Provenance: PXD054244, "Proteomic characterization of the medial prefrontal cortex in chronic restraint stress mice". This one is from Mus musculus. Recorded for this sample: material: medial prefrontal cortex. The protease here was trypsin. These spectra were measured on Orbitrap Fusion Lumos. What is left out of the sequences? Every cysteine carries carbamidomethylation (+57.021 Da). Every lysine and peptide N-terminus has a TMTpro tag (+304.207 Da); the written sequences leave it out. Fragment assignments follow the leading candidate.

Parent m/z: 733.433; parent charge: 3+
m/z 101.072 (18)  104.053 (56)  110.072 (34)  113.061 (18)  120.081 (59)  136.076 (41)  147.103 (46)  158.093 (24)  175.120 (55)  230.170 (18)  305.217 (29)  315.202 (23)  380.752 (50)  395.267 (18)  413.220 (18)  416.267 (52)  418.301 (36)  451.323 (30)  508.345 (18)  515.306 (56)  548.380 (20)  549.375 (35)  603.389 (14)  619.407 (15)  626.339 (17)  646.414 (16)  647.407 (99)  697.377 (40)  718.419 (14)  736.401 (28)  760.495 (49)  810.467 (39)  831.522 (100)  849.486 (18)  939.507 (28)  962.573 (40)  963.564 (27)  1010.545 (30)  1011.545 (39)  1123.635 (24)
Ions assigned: 831.52 is b5+ | 647.41 is b3+ | 104.05 is M immonium | 175.12 is y1+ | 760.50 is b4+ | 962.57 is b6+ | 697.38 is y6+ | 810.47 is y7+ | 418.30 is b1+ | 110.07 is H immonium | 1010.55 is y9+ | 305.22 is intact tag | 939.51 is y8+ | 158.09 is y1-NH3+ | 1123.64 is y10+ | 101.07 is Q immonium | 626.34 is y5+ | 619.41 is a3+
Putative IDs:
- LTQLAMLLAEIANVTHR (99%)
Modified residues: only the fixed ones
Explained intensity: 53%
Bond coverage: 12 of 16
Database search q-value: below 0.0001
Protein: Protein angel homolog 2 (Angel2, Q8K1C0)
Protein positions: 322-338
Organism: Mus musculus